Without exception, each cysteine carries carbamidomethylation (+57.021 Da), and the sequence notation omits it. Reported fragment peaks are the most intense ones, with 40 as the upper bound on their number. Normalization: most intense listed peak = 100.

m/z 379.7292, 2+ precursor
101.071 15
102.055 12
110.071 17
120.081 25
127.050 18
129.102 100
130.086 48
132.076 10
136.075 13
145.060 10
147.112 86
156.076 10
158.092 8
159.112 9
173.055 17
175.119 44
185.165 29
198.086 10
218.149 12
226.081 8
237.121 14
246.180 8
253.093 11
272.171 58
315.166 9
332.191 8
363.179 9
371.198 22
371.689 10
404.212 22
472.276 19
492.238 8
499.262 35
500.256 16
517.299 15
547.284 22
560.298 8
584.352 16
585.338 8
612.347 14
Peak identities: none
Hits: no confident match
Observed mass: 757.444 Da

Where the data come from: Sample organism: Arabidopsis thaliana. The sample: material: anthers; time: flower stage 12-15; genotype: QQS overexpression (35S:QQS-Flag); extract: anti-FLAG immunoprecipitation. Proteolysis was carried out with trypsin. Instrument and fragmentation method: LTQ, HCD.